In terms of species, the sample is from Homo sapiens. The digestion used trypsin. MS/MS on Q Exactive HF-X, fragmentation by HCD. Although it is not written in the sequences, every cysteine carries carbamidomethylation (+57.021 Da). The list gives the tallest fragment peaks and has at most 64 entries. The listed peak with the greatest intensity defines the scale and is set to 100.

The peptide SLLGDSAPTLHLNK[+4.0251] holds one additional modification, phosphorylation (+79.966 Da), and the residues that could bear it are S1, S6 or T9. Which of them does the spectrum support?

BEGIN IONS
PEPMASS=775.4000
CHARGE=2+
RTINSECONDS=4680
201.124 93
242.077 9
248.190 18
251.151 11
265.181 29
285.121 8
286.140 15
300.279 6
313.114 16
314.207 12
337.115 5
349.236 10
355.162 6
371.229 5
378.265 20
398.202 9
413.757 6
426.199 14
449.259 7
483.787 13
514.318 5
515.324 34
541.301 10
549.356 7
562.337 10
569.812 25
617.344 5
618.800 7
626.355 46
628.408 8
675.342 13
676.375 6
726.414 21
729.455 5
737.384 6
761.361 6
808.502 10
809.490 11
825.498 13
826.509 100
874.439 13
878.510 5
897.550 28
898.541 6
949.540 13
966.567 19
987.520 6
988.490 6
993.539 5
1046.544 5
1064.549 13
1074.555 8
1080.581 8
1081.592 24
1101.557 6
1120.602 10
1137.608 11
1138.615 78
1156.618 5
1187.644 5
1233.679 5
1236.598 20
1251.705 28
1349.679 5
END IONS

The modified site is S6, giving SLLGDS[+79.9663]APTLHLNK[+4.0251]. When tested against y7++ at 413.757, y7 at 826.509 and y8 at 897.550, the placement at S6 holds and the placement at T9 does not. Ion evidence (b2 at 201.124, y9 at 1064.549 and y11 at 1236.598) fits S6, not S1.

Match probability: 0.99
Ions assigned:
y7 826.509
b2 201.124
y11-H3PO4 1138.615
y12-H3PO4++ 626.355
y4 515.324
y2 265.181
y12-H3PO4 1251.705
y8 897.550
y11-H3PO4++ 569.812
y10-H3PO4 1081.592
precursor-H3PO4++ 726.414
y3 378.265
y11 1236.598
y9-H3PO4 966.567
internal LGD 286.140
y9 1064.549
y9-H3PO4++ 483.787
y12++ 675.342
b3 314.207
internal LH 251.151
y7-NH3 809.490
y10-H3PO4++ 541.301
internal PTLHL 562.337
y7-H2O 808.502
b11-H3PO4 1074.555
y5 628.408
y11++ 618.800
internal PTLHLN 676.375
y7++ 413.757
y12 1349.679
b4 371.229
y6 729.455
b12-H3PO4 1187.644